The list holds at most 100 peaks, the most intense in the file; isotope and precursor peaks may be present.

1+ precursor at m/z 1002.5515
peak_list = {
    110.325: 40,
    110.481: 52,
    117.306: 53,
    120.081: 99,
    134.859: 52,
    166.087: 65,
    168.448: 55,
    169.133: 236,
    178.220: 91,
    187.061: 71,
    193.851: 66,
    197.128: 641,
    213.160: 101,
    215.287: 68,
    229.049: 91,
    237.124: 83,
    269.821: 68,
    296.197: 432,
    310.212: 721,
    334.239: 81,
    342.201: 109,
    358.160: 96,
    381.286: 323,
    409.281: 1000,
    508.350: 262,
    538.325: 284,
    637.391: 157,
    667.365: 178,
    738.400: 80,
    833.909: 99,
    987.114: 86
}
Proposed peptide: VPVLVEEAF - 99%
Modifications: none
Molecular formula: C48H75N9O14
Calculated monoisotopic mass: 1001.5433 Da
Bond coverage: 7 of 8
From protein: Protein flightless-1 homolog (FLII, Q13045)
Position in protein: 510-518
Observed mass: 1001.544 Da
Residues whose order the peaks leave open: V1-P2
Peaks accounted for: 166.09 y1+, 237.12 y2+, 197.13 b2+, 296.20 b3+, 409.28 b4+, 508.35 b5+, 637.39 b6+, 169.13 a2+, 381.29 a4+, 213.16 int VL, 310.21 int PVL, 342.20 int LVE, 358.16 int VEE, 538.33 int PVLVE, 667.37 int PVLVEE, 120.08 immonium F

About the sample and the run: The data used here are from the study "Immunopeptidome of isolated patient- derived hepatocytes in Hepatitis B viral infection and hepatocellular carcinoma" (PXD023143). Source organism: Homo sapiens. The peptides went into the measurement without being digested by a protease. Tandem mass spectra were obtained on Orbitrap Fusion Lumos by means of HCD fragmentation.